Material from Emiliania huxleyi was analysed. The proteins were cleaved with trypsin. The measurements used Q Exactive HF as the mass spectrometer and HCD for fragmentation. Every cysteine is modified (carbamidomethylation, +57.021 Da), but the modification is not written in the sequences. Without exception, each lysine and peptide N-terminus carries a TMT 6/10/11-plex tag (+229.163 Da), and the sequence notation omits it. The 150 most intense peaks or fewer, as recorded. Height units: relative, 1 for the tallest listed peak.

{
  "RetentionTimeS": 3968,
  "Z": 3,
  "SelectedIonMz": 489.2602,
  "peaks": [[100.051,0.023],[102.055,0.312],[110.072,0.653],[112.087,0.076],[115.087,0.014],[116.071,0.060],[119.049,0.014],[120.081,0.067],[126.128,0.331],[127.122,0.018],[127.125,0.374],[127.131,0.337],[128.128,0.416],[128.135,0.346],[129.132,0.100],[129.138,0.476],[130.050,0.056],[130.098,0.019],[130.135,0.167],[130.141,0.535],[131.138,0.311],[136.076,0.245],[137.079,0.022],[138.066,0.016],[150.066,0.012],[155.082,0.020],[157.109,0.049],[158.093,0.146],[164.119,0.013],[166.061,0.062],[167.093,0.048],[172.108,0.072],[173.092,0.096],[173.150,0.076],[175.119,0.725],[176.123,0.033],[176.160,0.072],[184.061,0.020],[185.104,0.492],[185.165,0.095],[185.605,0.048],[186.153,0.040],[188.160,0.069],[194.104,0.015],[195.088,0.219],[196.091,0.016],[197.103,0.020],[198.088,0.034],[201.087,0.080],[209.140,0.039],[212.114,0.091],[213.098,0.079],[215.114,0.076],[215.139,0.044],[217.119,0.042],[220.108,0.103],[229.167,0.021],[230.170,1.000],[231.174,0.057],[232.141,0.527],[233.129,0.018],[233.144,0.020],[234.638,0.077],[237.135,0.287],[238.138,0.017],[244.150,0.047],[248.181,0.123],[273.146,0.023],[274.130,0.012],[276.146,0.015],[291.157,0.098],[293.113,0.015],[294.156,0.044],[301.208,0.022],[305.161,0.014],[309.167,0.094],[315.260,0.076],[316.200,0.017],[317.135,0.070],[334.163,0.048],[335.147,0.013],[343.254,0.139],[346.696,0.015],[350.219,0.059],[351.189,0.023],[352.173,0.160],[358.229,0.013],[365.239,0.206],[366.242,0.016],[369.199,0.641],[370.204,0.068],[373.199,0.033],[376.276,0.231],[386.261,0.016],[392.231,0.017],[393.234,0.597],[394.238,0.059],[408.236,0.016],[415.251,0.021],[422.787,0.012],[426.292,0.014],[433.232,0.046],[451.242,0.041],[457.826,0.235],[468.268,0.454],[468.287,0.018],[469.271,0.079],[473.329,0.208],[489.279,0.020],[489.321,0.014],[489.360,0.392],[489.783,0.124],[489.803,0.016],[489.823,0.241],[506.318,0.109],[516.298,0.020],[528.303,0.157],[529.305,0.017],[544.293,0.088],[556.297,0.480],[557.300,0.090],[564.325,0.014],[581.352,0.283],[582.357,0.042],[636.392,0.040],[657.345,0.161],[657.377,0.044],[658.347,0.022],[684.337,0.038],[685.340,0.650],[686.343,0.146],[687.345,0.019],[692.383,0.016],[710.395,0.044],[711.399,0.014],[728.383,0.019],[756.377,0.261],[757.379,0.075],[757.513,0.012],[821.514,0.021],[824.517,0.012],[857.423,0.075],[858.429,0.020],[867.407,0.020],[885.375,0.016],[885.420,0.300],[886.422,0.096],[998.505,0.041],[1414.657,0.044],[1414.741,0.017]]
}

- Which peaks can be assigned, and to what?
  [(230.170, "cleaved tag"), (175.119, "y1"), (110.072, "immonium H"), (685.340, "b3"), (369.199, "y3"), (393.234, "b1"), (130.141, "reporter"), (232.141, "y2"), (185.104, "y3++"), (556.297, "b2"), (129.138, "reporter"), (468.268, "y4"), (128.128, "reporter"), (127.125, "reporter"), (128.135, "reporter"), (127.131, "reporter"), (126.128, "reporter"), (102.055, "immonium E"), (131.138, "reporter"), (885.420, "b5"), (237.135, "int(VH)"), (581.352, "y5"), (756.377, "b4"), (136.076, "immonium Y"), (195.088, "int(HG)"), (365.239, "a1"), (130.135, "reporter"), (657.345, "a3"), (352.173, "y3-NH3"), (528.303, "a2"), (686.343, "b3 13C"), (158.093, "y1-NH3"), (129.132, "reporter"), (173.092, "int(EA-CO)"), (886.422, "b5 13C"), (557.300, "b2 13C"), (201.087, "int(EA)"), (469.271, "y4 13C"), (234.638, "y4++"), (215.114, "y2-NH3"), (112.087, "immonium R-NH3"), (757.379, "b4 13C"), (857.423, "a5"), (370.204, "y3 13C"), (350.219, "int(LVH)"), (394.238, "b1 13C"), (231.174, "cleaved tag 13C"), (157.109, "y1-H2O"), (167.093, "int(HG-CO)"), (185.605, "y3++ 13C"), (294.156, "int(VHG)"), (710.395, "y6"), (582.357, "y5 13C"), (998.505, "b6"), (451.242, "y4-NH3"), (209.140, "int(VH-CO)"), (176.123, "y1 13C"), (351.189, "y3-H2O"), (137.079, "immonium Y 13C"), (658.347, "a3 13C"), (233.144, "y2 13C"), (858.429, "a5 13C"), (867.407, "b5-H2O"), (728.383, "a4"), (687.345, "b3 13C2"), (127.122, "reporter"), (529.305, "a2 13C"), (238.138, "int(VH) 13C"), (366.242, "a1 13C"), (196.091, "int(HG) 13C"), (692.383, "y6-H2O"), (346.696, "y6-H2O++"), (293.113, "int(YE)"), (711.399, "y6 13C"), (564.325, "y5-NH3")]

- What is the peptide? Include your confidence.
  1) YYEAELVHGR	almost certain

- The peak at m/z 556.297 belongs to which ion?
  The annotation at m/z 556.297 is b2, which stands for the first 2 residues (YY), charge 1+.

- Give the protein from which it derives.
  Light harvesting protein (Lhcf2, R1ED82), residues 166 to 175.